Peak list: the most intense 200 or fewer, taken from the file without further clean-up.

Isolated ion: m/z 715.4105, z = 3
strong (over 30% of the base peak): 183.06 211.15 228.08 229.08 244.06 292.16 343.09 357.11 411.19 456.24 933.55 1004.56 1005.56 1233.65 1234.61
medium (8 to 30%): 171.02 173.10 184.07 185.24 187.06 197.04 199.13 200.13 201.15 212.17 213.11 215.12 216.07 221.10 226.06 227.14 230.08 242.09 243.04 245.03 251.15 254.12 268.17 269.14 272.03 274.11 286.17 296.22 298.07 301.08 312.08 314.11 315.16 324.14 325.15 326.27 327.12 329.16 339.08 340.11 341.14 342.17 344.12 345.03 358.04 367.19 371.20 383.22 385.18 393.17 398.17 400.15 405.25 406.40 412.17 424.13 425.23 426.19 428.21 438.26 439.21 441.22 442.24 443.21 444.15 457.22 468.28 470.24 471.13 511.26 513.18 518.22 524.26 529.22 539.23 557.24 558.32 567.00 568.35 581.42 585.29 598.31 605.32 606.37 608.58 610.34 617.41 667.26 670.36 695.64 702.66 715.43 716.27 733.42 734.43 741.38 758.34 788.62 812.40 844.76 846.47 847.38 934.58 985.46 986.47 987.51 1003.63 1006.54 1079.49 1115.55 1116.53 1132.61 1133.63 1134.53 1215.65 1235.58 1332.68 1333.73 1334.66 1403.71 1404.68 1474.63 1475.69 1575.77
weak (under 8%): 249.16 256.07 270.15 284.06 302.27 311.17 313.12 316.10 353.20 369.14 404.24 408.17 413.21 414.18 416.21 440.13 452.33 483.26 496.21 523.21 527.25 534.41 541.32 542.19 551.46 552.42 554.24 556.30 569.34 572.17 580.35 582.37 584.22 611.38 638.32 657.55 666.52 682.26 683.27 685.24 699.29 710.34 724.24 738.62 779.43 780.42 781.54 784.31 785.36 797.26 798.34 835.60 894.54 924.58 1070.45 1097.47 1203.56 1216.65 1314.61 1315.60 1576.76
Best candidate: INEVLTAAVTQASLQSIIHK(+8.01), probability 0.99
Modifications: a heavy SILAC label on K20
Formula: C88[13C]6H162N24[15N]2O30
Precursor error: +0.2 ppm
Bond coverage: 17 of 19
Source protein: WW domain-containing adapter protein with coiled-coil (WAC, Q9BTA9)
Location: 386-405
Organism: Homo sapiens
Order not fixed by the main ion series: I1-N2, H19-K20
Assigned peaks:
1233.65 → y11
357.11 → b3
228.08 → b2
1234.61 → y11 M+1
1004.56 → y9
933.55 → y8
292.16 → y2
456.24 → b4
211.15 → b2-17
1005.56 → y9 M+1
274.11 → y2-18
934.58 → y8 M+1
358.04 → b3 M+1
605.32 → y5
405.25 → y3
1403.71 → y13
1332.68 → y12
200.13 → a2
329.16 → a3
340.11 → b3-17
1333.73 → y12 M+1
1132.61 → y10
846.47 → y7
733.42 → y6
518.22 → y4
1575.77 → y15
617.41 → y11(2+)
702.66 → y13(2+)
734.43 → y6 M+1
788.62 → y15(2+)
812.40 → b8
670.36 → b6
741.38 → b7
1404.68 → y13 M+1
847.38 → y7 M+1
567.00 → y10(2+)
406.40 → y3 M+1
339.08 → b3-18
1576.76 → y15 M+1
541.32 → a5

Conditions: Species sampled: Homo sapiens. The mass spectrometer used for acquisition was Orbitrap Fusion. MS2 resolution: low (0.5 m/z tolerance).